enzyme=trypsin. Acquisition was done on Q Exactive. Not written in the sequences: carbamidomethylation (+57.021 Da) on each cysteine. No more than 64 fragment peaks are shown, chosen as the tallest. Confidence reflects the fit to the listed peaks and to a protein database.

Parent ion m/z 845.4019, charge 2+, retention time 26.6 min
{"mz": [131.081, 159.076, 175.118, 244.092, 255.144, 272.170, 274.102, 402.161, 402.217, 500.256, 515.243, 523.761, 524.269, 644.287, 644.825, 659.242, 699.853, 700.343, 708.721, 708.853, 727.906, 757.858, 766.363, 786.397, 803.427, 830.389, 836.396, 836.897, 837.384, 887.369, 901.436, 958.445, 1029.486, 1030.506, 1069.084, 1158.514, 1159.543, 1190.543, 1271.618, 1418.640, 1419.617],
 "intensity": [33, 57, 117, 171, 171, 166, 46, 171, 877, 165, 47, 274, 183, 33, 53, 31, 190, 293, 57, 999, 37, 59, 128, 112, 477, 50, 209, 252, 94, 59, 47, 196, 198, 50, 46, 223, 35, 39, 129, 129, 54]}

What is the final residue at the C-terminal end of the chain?
Arginine [R].

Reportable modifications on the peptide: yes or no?
None to report.

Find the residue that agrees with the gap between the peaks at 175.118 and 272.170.
The spacing of 97.052 matches proline (P), whose residue mass is 97.053.

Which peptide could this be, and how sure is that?
SADQLEAGDFRGGNPR
Confidence: secure, 99%

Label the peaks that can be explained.
a2	131.081
b2	159.076
y1	175.118
int. DQ	244.092
y2-NH3	255.144
y2	272.170
b3	274.102
b4	402.161
y5	500.256
b5	515.243
y10^2+	523.761
b6	644.287
y12^2+	644.825
y13-H2O^2+	699.853
y13-NH3^2+	700.343
y13^2+	708.853
y14-NH3^2+	757.858
y14^2+	766.363
y7-NH3	786.397
y7	803.427
precursor-H2O^2+	836.396
precursor-NH3^2+	836.897
b9	887.369
y8-NH3	901.436
y9-NH3	958.445
y10-NH3	1029.486
y11-NH3	1158.514
b11	1190.543
y12-NH3	1271.618
b14	1418.640